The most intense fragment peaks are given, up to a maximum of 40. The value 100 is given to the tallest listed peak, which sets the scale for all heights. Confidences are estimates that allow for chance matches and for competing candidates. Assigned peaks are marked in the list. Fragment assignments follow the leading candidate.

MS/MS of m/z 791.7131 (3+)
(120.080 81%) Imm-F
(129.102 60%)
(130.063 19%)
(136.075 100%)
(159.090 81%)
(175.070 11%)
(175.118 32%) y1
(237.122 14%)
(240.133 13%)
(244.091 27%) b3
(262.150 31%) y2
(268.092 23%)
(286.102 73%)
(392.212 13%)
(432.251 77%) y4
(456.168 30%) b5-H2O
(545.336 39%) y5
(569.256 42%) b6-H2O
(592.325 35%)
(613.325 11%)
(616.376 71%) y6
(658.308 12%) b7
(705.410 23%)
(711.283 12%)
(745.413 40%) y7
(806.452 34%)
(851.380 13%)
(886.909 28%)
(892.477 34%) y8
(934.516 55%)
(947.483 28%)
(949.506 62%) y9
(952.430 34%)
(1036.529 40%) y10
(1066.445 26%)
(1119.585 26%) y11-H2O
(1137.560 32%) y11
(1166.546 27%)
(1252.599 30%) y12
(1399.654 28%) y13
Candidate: DGAETIASTQFDTSGFEAIGLSR
P(correct): 0.99
Not ruled out: none
Elemental formula: C101H157N27O39
Theoretical neutral mass: 2372.1132 Da
Mass error: +1.8 ppm
Backbone bonds with an ion: 14 of 22
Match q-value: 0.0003
Precursor neutral mass: 2372.117 Da
Order taken from the database: D1-A3, E4-A7, S8-Q10, G20-L21

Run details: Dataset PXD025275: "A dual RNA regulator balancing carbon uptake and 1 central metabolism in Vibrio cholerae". Organism of origin: Vibrio cholerae O1 biovar El Tor str. N16961. Sample conditions: material: cell lysate immunoprecipitate; genotype: wild type with empty vector control; treatment: anti-FLAG pull-down; medium: LB; time: mid-log phase. Proteolysis: trypsin. The spectra come from Q Exactive Plus, and fragmentation was by HCD.